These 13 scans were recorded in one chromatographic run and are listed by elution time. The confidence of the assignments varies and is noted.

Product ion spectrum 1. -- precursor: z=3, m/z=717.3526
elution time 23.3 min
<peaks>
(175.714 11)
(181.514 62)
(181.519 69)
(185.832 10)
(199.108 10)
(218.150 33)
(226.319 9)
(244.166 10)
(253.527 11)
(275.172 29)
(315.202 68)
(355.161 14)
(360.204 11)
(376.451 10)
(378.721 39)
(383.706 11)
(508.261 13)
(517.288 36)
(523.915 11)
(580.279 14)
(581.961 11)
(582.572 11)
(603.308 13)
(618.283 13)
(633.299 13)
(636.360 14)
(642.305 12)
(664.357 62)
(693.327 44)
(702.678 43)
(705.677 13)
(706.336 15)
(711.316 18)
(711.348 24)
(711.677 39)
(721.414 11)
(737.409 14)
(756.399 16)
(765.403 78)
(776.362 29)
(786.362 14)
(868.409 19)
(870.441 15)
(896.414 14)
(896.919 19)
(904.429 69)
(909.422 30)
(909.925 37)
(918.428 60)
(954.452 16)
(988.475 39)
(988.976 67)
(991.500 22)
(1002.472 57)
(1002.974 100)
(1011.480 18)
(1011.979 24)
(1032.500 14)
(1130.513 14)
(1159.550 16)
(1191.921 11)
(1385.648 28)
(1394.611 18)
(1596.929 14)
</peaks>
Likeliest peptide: RAFAAFTPEQC[+57.0215]DRPSTPAK
Probability: 90%
Precursor mass error: -0.7 ppm | Order not fixed by the main ion series: R1-A5, P8-E9, Q10-D12, R13-T16
Ion assignments: 199.108 [int. TP]; 218.150 [y2]; 315.202 [y3]; 355.161 [int. PEQ]; 378.721 [y7 2+]; 517.288 [b5]; 580.279 [y10 2+]; 636.360 [a6]; 664.357 [b6]; 693.327 [y12 2+]; 711.348 [parent-H2O 3+]; 711.677 [parent-NH3 3+]; 737.409 [a7]; 765.403 [b7]; 909.422 [b16-H2O 2+]; 909.925 [b16-H2O 2+ iso1]; 918.428 [b16 2+]; 988.475 [y18-H2O 2+]; 988.976 [y18-H2O 2+ iso1]; 991.500 [b9]; 1002.472 [b18 2+]; 1002.974 [b18 2+ iso1]; 1159.550 [y10]; 1385.648 [y12]; 1394.611 [b12]

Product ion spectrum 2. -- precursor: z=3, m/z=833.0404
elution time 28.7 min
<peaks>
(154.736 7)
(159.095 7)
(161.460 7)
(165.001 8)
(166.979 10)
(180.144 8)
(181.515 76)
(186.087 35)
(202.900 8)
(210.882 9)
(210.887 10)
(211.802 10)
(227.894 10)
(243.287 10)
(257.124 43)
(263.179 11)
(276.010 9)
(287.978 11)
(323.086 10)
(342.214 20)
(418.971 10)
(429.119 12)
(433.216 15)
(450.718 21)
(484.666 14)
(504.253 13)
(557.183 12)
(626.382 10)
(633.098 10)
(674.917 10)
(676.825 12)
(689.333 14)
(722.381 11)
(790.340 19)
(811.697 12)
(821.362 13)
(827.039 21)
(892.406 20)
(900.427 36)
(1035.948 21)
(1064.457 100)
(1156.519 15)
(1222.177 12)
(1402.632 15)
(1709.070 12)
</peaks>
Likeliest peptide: ANAIGGDDPFHEGGATSPNGGAAGGSGR
Probability: 90%
Precursor mass error: -0.8 ppm | Order not fixed by the main ion series: A1-N2, G6-D8, P9-H11, E12-S17, P18-N19, G20-A22, G24-R28
Ion assignments: 186.087 [b2]; 257.124 [b3]; 433.216 [y5]; 450.718 [y11 2+]; 504.253 [y6]; 689.333 [y9]; 790.340 [b17-H2O 2+]; 827.039 [parent-H2O 3+]; 892.406 [y20 2+]; 900.427 [y11]; 1035.948 [y23 2+]; 1064.457 [y24 2+]; 1156.519 [y26 2+]; 1402.632 [y17]

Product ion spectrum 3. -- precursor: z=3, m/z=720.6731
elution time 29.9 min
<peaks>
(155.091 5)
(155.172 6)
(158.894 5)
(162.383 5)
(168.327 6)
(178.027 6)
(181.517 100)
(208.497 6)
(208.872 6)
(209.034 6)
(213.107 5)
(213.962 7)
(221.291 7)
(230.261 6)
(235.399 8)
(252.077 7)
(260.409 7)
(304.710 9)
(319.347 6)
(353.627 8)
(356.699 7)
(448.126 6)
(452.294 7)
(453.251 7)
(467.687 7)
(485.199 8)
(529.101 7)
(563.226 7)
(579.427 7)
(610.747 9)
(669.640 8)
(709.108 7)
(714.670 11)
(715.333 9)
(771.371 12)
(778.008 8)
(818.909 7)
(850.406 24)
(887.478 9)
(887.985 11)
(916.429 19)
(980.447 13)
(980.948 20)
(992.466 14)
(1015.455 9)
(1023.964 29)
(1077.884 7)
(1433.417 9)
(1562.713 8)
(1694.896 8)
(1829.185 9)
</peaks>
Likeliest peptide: ISEMSALQERPATSYM[+15.9949]SSR
Probability: 90%
Precursor mass error: -0.6 ppm | Order not fixed by the main ion series: E3-M4, S5-A6, L7-R10, P11-R19
Ion assignments: 714.670 [parent-H2O 3+]; 771.371 [y13 2+]; 850.406 [y15 2+]; 980.447 [y17 2+]; 980.948 [y17 2+ iso1]; 1015.455 [y9]; 1023.964 [y18 2+]

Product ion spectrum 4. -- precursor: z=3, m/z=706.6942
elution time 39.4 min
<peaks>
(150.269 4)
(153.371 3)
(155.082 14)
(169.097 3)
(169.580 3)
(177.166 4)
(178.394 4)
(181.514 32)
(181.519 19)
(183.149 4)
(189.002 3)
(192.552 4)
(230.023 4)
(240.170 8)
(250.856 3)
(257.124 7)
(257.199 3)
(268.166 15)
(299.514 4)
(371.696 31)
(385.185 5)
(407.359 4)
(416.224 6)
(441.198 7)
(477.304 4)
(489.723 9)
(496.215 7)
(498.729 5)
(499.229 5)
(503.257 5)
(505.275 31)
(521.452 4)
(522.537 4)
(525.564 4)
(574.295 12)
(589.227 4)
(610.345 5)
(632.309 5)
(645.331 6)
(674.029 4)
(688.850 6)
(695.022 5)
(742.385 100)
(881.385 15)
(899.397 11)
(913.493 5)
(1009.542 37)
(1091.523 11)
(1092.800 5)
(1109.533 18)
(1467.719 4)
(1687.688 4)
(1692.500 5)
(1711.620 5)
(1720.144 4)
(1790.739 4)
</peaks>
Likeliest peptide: QQQQQGGGSPLPGLPAASPSGR
Probability: 90%
Precursor mass error: -0.3 ppm | Order not fixed by the main ion series: Q4-S9, P10-L11, P12-L14, P19-R22
Ion assignments: 155.082 [int. PG]; 169.097 [int. PA]; 257.124 [b2]; 268.166 [int. LPG]; 371.696 [y8 2+]; 385.185 [b3]; 416.224 [y4]; 496.215 [b4-NH3]; 503.257 [y5]; 505.275 [y11 2+]; 574.295 [y6]; 610.345 [y13 2+]; 645.331 [y7]; 742.385 [y8]; 881.385 [b9-H2O]; 899.397 [b9]; 1009.542 [y11]; 1091.523 [b11-H2O]; 1109.533 [b11]

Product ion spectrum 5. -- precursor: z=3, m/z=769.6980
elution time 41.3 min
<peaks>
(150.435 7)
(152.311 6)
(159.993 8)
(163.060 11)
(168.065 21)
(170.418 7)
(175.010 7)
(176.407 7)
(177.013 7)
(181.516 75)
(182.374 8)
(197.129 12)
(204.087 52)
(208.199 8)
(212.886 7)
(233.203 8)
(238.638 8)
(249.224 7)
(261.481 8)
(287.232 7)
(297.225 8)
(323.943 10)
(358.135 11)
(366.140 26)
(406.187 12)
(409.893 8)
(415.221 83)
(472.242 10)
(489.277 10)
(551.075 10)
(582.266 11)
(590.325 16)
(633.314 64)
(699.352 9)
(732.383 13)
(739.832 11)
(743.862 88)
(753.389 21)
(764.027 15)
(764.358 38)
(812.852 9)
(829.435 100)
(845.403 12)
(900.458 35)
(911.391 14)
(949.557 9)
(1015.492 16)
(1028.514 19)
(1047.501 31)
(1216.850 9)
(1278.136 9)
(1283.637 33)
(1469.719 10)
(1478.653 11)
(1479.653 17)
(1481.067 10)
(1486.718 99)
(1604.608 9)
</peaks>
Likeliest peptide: YNDFQKDPIADGNPVGAVC[+57.0215]AR
Probability: 90%
Precursor mass error: -1.2 ppm | Order not fixed by the main ion series: Y1-N2, D3-D7, P8-G12, G16-V18, C19-R21
Ion assignments: 358.135 [int. ADGN]; 406.187 [y3]; 415.221 [y8 2+]; 472.242 [y9 2+]; 633.314 [y6]; 732.383 [y7]; 739.832 [b13 2+]; 764.027 [parent-NH3 3+]; 764.358 [parent-NH3 3+ iso1]; 829.435 [y8]; 911.391 [b7]; 1015.492 [y19 2+]; 1478.653 [b13]; 1479.653 [b13 iso1]
Looks chimeric with: ITNYMAKPM[+15.9949]NVQFYTSQVR, 3+, precursor 769.71. Ions: 489.277 [y4]; 590.325 [y5]; 753.389 [y6]; 900.458 [y7]; 1028.514 [y8]

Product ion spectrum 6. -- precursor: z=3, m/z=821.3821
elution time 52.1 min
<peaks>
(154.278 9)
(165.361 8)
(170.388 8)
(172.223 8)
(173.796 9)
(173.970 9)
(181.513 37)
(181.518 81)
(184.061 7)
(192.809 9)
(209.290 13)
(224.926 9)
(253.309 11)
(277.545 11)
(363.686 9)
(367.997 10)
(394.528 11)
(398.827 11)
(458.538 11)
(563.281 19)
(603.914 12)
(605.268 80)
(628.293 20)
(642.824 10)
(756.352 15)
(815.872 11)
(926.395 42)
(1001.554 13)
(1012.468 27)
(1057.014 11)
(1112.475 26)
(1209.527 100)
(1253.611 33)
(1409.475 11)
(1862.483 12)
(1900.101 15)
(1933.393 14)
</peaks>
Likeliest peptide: QTSDPVQQQLQPWSGNDSSFGR
Probability: 90%
Precursor mass error: -0.6 ppm | Order not fixed by the main ion series: Q1-V6, L10-Q11, S14-R22
Ion assignments: 605.268 [y11 2+]; 628.293 [b6]; 756.352 [b7]; 926.395 [y9]; 1012.468 [b9]; 1112.475 [y10]; 1209.527 [y11]; 1253.611 [b11]

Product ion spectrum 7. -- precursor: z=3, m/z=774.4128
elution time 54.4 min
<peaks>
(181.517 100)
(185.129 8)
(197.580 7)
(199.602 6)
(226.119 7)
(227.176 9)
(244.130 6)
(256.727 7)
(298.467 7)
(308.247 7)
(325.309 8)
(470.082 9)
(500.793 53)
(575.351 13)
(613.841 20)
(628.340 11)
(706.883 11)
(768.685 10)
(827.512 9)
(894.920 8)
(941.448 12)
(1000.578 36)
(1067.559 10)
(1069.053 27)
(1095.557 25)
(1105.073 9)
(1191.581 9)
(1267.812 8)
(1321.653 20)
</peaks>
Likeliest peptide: LADATRPPSWPEPQSISVTLR
Probability: 90%
Precursor mass error: -0.4 ppm | Order not fixed by the main ion series: L1-A2, D3-R6, P7-S9, P11-E12, P13-I16, S17-R21
Ion assignments: 185.129 [b2]; 226.119 [int. PQ]; 500.793 [y9 2+]; 575.351 [y5]; 613.841 [y11 2+]; 628.340 [b6]; 706.883 [y12 2+]; 1000.578 [y9]; 1067.559 [a10]; 1069.053 [y19 2+]; 1095.557 [b10]; 1321.653 [b12]

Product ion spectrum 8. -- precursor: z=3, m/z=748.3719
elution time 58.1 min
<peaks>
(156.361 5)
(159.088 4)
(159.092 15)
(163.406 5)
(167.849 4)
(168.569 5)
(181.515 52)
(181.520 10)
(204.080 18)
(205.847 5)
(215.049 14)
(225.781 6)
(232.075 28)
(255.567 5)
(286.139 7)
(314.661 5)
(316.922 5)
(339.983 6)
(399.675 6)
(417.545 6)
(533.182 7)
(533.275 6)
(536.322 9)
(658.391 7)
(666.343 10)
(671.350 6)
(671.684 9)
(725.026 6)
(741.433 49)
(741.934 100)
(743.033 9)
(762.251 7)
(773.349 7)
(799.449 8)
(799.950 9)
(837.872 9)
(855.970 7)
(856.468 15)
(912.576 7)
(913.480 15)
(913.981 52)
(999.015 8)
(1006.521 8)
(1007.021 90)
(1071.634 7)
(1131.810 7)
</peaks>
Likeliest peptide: AC[+57.0215]WDNDPASRPPFTQVLLR
Probability: 60%
Ion assignments: 159.092 [immonium W]; 204.080 [a2]; 232.075 [b2]; 533.182 [b4]; 671.350 [y17 3+]; 671.684 [y17 3+ iso1]; 741.433 [y13 2+]; 762.251 [b6]; 855.970 [y15 2+]; 913.480 [y16 2+]; 1006.521 [y17 2+]

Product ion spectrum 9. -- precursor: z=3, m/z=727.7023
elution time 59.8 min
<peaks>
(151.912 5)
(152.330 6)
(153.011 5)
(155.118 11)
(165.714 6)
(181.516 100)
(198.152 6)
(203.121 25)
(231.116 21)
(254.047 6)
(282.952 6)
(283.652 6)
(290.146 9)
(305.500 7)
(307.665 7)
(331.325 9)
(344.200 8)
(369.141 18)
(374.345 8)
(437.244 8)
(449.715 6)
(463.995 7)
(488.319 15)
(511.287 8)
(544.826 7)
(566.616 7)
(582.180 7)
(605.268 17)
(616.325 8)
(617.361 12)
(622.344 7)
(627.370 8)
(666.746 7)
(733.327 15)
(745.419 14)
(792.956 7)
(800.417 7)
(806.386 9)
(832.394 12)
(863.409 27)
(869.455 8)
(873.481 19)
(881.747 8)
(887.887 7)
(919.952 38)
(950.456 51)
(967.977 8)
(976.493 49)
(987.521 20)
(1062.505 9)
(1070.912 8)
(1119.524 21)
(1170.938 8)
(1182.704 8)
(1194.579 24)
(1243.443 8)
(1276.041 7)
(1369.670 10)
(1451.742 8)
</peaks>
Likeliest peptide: [-17.0265]-QGEAAGPKLDPFNQQEILSR
Probability: 90%
Precursor mass error: -0.5 ppm | Order not fixed by the main ion series: Q1-A4, A5-D10, P11-F12, I17-R20
Ion assignments: 369.141 [b4]; 437.244 [y7 2+]; 488.319 [y4]; 616.325 [y10 2+]; 617.361 [y5]; 745.419 [y6]; 873.481 [y7]; 950.456 [b10]; 987.521 [y8]; 1194.579 [b12]
Looks chimeric with: VMLLNNQHLGMVVQWEDR, 3+, precursor 728.04. Ions: 231.116 [b2]; 290.146 [y2]; 344.200 [b3]; 605.268 [y4]; 733.327 [y5]; 832.394 [y6]; 1062.505 [y8]; 1119.524 [y9]; 1369.670 [y11]

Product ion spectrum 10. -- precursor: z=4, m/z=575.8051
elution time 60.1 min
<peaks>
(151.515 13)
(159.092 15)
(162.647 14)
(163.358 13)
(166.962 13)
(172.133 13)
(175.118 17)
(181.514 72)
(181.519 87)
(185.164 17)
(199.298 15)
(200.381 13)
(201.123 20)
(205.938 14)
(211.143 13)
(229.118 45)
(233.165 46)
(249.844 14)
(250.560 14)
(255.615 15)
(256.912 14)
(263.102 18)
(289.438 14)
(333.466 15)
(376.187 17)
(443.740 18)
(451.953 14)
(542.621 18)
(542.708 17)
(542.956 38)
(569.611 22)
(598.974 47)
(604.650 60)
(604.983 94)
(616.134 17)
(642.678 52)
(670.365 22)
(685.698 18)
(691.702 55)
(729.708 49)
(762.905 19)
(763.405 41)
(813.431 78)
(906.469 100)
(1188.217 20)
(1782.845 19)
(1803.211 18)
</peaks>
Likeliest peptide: IDFIWTNAHVLSC[+57.0215]EAVLRR
Probability: 90%
Precursor mass error: +0.8 ppm | Order not fixed by the main ion series: N7-A8, H9-R18
Ion assignments: 159.092 [immonium W]; 175.118 [y1]; 201.123 [a2]; 229.118 [b2]; 376.187 [b3]; 542.621 [y14 3+]; 604.650 [y15 3+]; 604.983 [y15 3+ iso1]; 670.365 [y11 2+]; 729.708 [y18 3+]; 762.905 [y13 2+]; 813.431 [y14 2+]; 906.469 [y15 2+]

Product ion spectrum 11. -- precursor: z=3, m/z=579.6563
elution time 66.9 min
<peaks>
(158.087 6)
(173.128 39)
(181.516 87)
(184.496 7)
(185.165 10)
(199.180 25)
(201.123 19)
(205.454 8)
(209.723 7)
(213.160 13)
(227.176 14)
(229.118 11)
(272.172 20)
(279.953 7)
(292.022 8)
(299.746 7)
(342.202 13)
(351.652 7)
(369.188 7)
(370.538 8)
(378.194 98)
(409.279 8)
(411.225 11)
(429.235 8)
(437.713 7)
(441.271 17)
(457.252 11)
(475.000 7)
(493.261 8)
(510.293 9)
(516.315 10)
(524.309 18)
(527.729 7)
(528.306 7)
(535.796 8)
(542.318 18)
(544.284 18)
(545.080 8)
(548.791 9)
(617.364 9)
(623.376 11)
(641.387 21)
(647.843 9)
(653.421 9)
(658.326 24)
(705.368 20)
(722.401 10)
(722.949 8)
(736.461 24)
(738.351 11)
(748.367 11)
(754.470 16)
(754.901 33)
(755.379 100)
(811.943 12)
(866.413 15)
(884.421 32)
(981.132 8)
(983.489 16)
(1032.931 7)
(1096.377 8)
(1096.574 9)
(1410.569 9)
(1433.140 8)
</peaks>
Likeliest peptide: TVLDLVLVEPNSGQPR
Probability: 99%
Precursor mass error: +0.1 ppm | Order not fixed by the main ion series: T1-V2, L3-D4, G13-Q14, P15-R16
Ion assignments: 173.128 [a2]; 185.165 [int. VL-CO]; 201.123 [b2]; 213.160 [int. VL]; 229.118 [int. LD]; 272.172 [y2]; 342.202 [int. LDL]; 369.188 [y7-H2O 2+]; 378.194 [y7 2+]; 411.225 [b4-H2O]; 429.235 [b4]; 441.271 [int. VLDL]; 457.252 [y4]; 524.309 [b5-H2O]; 542.318 [b5]; 544.284 [y5]; 548.791 [y10 2+]; 623.376 [b6-H2O]; 641.387 [b6]; 658.326 [y6]; 736.461 [b7-H2O]; 738.351 [y7-NH3]; 754.470 [b7]; 755.379 [y7]; 866.413 [y8-H2O]; 884.421 [y8]; 983.489 [y9]; 1096.574 [y10]

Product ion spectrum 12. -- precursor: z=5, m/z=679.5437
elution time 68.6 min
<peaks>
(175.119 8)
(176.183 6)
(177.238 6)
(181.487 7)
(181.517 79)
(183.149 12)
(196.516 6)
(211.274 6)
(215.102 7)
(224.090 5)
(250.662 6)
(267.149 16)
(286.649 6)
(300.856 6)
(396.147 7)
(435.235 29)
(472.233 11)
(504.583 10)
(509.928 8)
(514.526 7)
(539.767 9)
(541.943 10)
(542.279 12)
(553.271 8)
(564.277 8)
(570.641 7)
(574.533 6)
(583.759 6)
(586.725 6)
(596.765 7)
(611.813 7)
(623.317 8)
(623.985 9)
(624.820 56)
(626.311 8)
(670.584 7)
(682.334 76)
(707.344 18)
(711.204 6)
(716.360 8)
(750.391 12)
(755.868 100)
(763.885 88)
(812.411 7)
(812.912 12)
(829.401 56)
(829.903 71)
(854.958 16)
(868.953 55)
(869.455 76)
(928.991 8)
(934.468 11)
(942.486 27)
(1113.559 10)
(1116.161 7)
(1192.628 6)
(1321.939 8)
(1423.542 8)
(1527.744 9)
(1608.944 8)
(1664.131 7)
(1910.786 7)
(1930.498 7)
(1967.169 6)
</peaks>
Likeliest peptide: VDIEKLDYHHYLPIFFDGIRETQEPYR
Probability: 99%
Precursor mass error: -0.3 ppm | Order not fixed by the main ion series: V1-D2, I3-H9, H10-Y11, G18-I19, R20-Q23, P25-Y26
Ion assignments: 175.119 [y1]; 215.102 [b2]; 435.235 [y3]; 539.767 [y8 2+]; 541.943 [b13 3+]; 542.279 [b13 3+ iso1]; 553.271 [y13 3+]; 564.277 [y4]; 623.317 [y15 3+]; 624.820 [y10 2+]; 682.334 [y11 2+]; 707.344 [b11 2+]; 755.868 [y12 2+]; 763.885 [b12 2+]; 812.411 [b13 2+]; 812.912 [b13 2+ iso1]; 829.401 [y13 2+]; 829.903 [y13 2+ iso1]; 868.953 [b14 2+]; 869.455 [b14 2+ iso1]; 934.468 [y15 2+]; 942.486 [b15 2+]; 1113.559 [b9]

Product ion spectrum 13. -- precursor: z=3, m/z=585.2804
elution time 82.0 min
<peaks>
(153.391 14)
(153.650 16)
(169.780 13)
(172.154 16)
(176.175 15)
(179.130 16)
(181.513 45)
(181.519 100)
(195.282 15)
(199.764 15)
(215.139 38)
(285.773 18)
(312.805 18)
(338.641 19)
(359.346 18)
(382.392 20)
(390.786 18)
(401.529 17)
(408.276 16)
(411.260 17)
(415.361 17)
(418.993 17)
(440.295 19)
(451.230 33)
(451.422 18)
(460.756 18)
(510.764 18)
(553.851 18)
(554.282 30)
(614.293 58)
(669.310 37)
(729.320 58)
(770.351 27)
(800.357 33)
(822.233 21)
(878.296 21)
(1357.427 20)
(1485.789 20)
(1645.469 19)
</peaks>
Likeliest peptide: LTPDLLDDAADYFER
Probability: 90%
Precursor mass error: -0.7 ppm | Order not fixed by the main ion series: L1-T2, P3-A9, F13-R15
Ion assignments: 215.139 [b2]; 451.230 [y3]; 554.282 [int. PDLLD]; 614.293 [y4]; 669.310 [int. PDLLDD]; 729.320 [y5]; 770.351 [y13 2+]; 800.357 [y6]

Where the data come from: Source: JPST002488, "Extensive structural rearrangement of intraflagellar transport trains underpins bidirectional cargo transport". Sample organism: Chlamydomonas reinhardtii. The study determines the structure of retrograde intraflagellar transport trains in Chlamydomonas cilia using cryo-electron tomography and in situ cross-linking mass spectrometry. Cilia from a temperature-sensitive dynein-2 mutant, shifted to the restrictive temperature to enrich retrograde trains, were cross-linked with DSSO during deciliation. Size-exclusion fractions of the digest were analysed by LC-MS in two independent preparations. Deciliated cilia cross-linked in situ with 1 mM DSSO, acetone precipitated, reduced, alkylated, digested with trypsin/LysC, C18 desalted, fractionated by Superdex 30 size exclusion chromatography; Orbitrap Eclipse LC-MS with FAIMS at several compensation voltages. Sample conditions: strain: CC-4422 (dhc1b-3, mt+); genotype: dhc1b-3 temperature-sensitive dynein-2 heavy chain mutant; material: cilia; treatment: 34 °C for 10 hours, in situ DSSO cross-linking; medium: Tris-acetate-phosphate (TAP); extract: DSSO cross-linked peptides, size exclusion chromatography fraction; fraction: SEC C4. Proteolytic enzyme: trypsin. The mass spectrometer used for acquisition was Orbitrap Eclipse.